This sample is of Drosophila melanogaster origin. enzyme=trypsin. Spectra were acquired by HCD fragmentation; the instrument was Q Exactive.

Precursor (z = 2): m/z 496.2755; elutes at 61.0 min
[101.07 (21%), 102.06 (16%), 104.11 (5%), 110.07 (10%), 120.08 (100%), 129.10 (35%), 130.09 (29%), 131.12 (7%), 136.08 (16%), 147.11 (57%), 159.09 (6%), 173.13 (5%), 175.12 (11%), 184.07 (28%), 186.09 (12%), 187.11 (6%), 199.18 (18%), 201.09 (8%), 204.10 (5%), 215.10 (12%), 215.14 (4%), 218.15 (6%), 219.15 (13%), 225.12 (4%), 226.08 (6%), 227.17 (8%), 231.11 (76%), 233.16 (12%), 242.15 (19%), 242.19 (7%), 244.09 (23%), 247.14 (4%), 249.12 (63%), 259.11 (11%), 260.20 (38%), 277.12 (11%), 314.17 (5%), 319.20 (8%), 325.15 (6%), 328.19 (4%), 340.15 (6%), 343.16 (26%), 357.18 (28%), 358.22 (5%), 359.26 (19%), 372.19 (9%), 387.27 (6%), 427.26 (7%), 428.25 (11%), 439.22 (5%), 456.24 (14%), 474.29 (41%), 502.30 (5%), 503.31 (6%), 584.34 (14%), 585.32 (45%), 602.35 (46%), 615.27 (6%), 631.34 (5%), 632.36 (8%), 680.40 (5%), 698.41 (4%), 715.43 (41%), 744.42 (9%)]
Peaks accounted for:
m/z 120.08: Imm-F
m/z 249.12: a2+
m/z 147.11: y1+
m/z 602.35: y5+
m/z 585.32: y5-NH3+
m/z 715.43: y6+
m/z 474.29: y4+
m/z 260.20: y2+
m/z 129.10: y1-H2O+
m/z 130.09: y1-NH3+
m/z 357.18: LQD internal
m/z 343.16: QDV internal
m/z 244.09: QD internal
m/z 101.07: Imm-Q
m/z 359.26: y3+
m/z 242.15: LQ internal
m/z 102.06: a1+
m/z 456.24: LQDV internal
m/z 584.34: y5-H2O+
m/z 215.10: DV internal
m/z 277.12: b2+
m/z 259.11: b2-H2O+
m/z 372.19: b3-H2O+
m/z 242.19: y2-H2O+
m/z 615.27: b5-H2O+
m/z 187.11: DV-CO internal
m/z 358.22: y6++
m/z 328.19: DVL internal
m/z 698.41: y6-NH3+
Peptide: EFLQDVLK, 0.99
Mods: none
Chemical formula: C46H74N10O14
Calculated monoisotopic mass: 990.5386 Da
Precursor error: -2.2 ppm
Backbone bonds with an ion: 6 of 7
Measured neutral mass: 990.536 Da
Stretches of unproven order: E1-F2